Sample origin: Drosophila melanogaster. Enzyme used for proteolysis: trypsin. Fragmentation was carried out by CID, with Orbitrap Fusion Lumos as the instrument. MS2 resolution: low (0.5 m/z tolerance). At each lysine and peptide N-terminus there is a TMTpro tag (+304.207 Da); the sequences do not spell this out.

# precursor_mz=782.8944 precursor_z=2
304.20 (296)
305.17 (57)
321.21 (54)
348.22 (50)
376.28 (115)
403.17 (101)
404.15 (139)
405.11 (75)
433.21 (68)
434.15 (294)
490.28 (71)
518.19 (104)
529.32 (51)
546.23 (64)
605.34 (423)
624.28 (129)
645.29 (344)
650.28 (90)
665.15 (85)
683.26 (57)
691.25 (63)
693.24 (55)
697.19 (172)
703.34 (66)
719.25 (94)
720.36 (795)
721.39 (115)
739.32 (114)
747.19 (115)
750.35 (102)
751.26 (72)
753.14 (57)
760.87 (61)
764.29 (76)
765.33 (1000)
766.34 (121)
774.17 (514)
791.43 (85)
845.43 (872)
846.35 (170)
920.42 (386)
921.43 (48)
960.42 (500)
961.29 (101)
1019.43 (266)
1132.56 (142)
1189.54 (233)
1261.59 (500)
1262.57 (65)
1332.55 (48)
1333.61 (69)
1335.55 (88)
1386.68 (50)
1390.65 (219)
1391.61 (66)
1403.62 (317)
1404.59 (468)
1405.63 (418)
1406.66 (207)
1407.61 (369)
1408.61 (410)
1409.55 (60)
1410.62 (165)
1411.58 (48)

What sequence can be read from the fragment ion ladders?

Neutral mass 1563.774 Da (precursor m/z 782.8944, 2+).

y series, read from the C-terminus, beginning at water plus a proton (19.018):
y2 304.20: +285.18 = a mass that would fit E + R, or V + W
y3 433.21: +129.01 = E
y4 546.23: +113.02 = L/I
y5 645.29: +99.06 = V
y7 845.43: +200.14 = a mass that would fit A + E, or C + P, or L/I + S, or T + V
y8 960.42: +114.99 = D
y10 1189.54: +229.12 = a mass that would fit D + N, or Q + T
What remains between the final y ion and the whole peptide (MH+)? 375.24 = A with the terminal +304.21

b ions, from the N-terminus, starting at a proton (1.007):
b1 376.28: +375.27 = A with the terminal +304.21
b2 490.28: +114.00 = N
b3 605.34: +115.06 = D
b4 720.36: +115.02 = D
b5 791.43: +71.07 = A
b6 920.42: +128.99 = E
b7 1019.43: +99.01 = V
b8 1132.56: +113.13 = L/I
b9 1261.59: +129.03 = E
b10 1390.65: +129.06 = E
Delta (MH+ - H2O - last b): 156.12 = R

The peptide comes out as ANDDAEVLEER, calculated mass 1563.770 Da. Telling L from I takes more than these masses.

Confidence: 0.99
Labelled peaks:
mz,ion
304.20,y2
348.22,a1
376.28,b1
433.21,y3
490.28,b2
546.23,y4
605.34,b3
645.29,y5
703.34,b4-NH3
720.36,b4
721.39,b4 isotope
774.17,prec-H2O²⁺
791.43,b5
845.43,y7
846.35,y7 isotope
920.42,b6
921.43,b6 isotope
960.42,y8
961.29,y8 isotope
1019.43,b7
1132.56,b8
1189.54,y10
1261.59,b9
1262.57,b9 isotope
1390.65,b10
1391.61,b10 isotope